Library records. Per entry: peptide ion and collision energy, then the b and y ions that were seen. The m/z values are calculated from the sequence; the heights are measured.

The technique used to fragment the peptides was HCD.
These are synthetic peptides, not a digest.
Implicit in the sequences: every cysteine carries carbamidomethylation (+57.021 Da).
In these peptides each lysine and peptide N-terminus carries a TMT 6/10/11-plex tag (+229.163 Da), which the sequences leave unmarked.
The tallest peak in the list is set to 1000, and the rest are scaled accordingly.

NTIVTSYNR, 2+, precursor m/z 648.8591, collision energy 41
175.1190 [740] [y1]
289.1619 [110] [y2]
344.2131 [530] [b1]
445.2608 [790] [b2]
452.2252 [100] [y3]
539.2573 [140] [y4]
558.3448 [1000] [b3]
657.4133 [630] [b4]
739.3734 [310] [y6]
758.4610 [340] [b5]
845.4930 [280] [b6]
852.4574 [250] [y7]
953.5051 [310] [y8]

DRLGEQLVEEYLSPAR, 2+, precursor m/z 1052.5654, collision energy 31
175.1190 [170] [y1]
343.2088 [80] [y3]
345.1971 [60] [b1]
430.2408 [60] [y4]
501.2982 [70] [b2]
543.3250 [20] [y5]
614.3823 [30] [b3]
635.3536 [20] [b9^2+]
699.8749 [60] [b10^2+]
706.3882 [220] [y6]
781.4066 [90] [b11^2+]
800.4464 [220] [b5]
835.4308 [180] [y7]
837.9487 [90] [b12^2+]
880.4705 [1000] [y15^2+]
881.4647 [140] [b13^2+]
929.9910 [20] [b14^2+]
964.4734 [50] [y8]
965.5096 [90] [b15^2+]
1041.5890 [20] [b7]
1063.5419 [30] [y9]
1140.6575 [30] [b8]
1176.6259 [40] [y10]
1269.7001 [150] [b9]
1304.6844 [160] [y11]
1398.7427 [160] [b10]
1490.7485 [60] [y13]
1561.8059 [30] [b11]
1603.8326 [70] [y14]
1674.8900 [30] [b12]
1761.9220 [50] [b13]
1930.0120 [40] [b15]

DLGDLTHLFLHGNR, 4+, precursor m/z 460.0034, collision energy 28
175.1190 [53] [y1]
242.1248 [237] [y4^2+]
289.1619 [26] [y2]
298.6668 [53] [y5^2+]
331.8508 [290] [y8^3+]
345.1971 [132] [b1]
346.1833 [579] [y3]
372.2010 [53] [y6^2+]
403.2280 [158] [y10^3+]
428.7430 [184] [y7^2+]
441.5703 [26] [y11^3+]
458.2812 [105] [b2]
483.2422 [263] [y4]
491.2638 [263] [b7^2+]
497.2725 [474] [y8^2+]
497.9434 [26] [b11^3+]
498.2722 [132] [y13^3+]
515.3027 [184] [b3]
547.7963 [474] [y9^2+]
596.3263 [105] [y5]
604.3384 [53] [y10^2+]
621.3400 [237] [b9^2+]
630.3297 [1000] [b4]
677.8820 [79] [b10^2+]
690.3625 [26] [y12^2+]
743.3947 [447] [y6]
844.4614 [132] [b6]
856.4788 [132] [y7]

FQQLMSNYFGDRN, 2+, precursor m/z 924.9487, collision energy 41
133.0608 [60] [y1]
289.1619 [800] [y2]
377.2386 [780] [b1]
404.1888 [120] [y3]
443.1961 [30] [y7^2+]
461.2103 [120] [y4]
505.2972 [640] [b2]
608.2787 [100] [y5]
633.3558 [1000] [b3]
746.4398 [590] [b4]
771.3420 [120] [y6]
877.4803 [310] [b5]
885.3849 [70] [y7]
964.5123 [130] [b6]
972.4170 [80] [y8]
1078.5553 [270] [b7]
1103.4575 [110] [y9]
1216.5415 [60] [y10]
1241.6187 [40] [b8]

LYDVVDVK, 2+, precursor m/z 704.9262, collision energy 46
343.2543 [440] [b1]
376.2757 [290] [y1]
475.3441 [400] [y2]
506.3176 [140] [b2]
590.3711 [100] [y3]
621.3445 [1000] [b3]
689.4395 [60] [y4]
720.4130 [140] [b4]
788.5079 [40] [y5]
819.4814 [40] [b5]
903.5349 [10] [y6]
934.5083 [140] [b6]

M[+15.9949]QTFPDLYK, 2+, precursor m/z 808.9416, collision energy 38
376.2757 [990] [y1]
377.2056 [220] [b1]
384.2287 [10] [y4^2+]
432.7551 [30] [y5^2+]
505.2642 [110] [b2]
506.2893 [30] [y6^2+]
539.3391 [530] [y2]
606.3119 [130] [b3]
652.4232 [990] [y3]
753.3802 [120] [b4]
767.4501 [110] [y4]
864.5028 [1000] [y5]
965.4600 [60] [b6]
1011.5712 [290] [y6]
1078.5441 [10] [b7]
1112.6189 [140] [y7]
1240.6775 [70] [y8]

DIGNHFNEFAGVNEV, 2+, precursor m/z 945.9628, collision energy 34
345.1971 [230] [b1]
361.1718 [10] [y3]
458.2812 [70] [b2]
514.2616 [580] [b7^2+]
515.3027 [70] [b3]
578.7828 [1000] [b8^2+]
629.3456 [560] [b4]
652.3171 [320] [b9^2+]
687.8356 [170] [b10^2+]
716.3464 [250] [b11^2+]
765.8806 [30] [b12^2+]
766.4045 [360] [b5]
822.9020 [10] [b13^2+]
887.4233 [30] [b14^2+]
913.4730 [140] [b6]
1027.5159 [90] [b7]
1156.5585 [80] [b8]
1303.6268 [40] [b9]
1374.6639 [10] [b10]
1431.6854 [20] [b11]

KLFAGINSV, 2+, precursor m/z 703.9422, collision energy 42
118.0863 [30] [y1]
205.1183 [110] [y2]
319.1612 [20] [y3]
459.8125 [410] [b4^2+]
488.3232 [1000] [b5^2+]
544.8652 [170] [b6^2+]
587.4281 [210] [b1]
601.8867 [270] [b7^2+]
645.4027 [30] [b8^2+]
700.5121 [100] [b2]
847.5806 [100] [b3]
918.6177 [100] [b4]
975.6392 [190] [b5]
1088.7233 [20] [b6]
1202.7661 [10] [b7]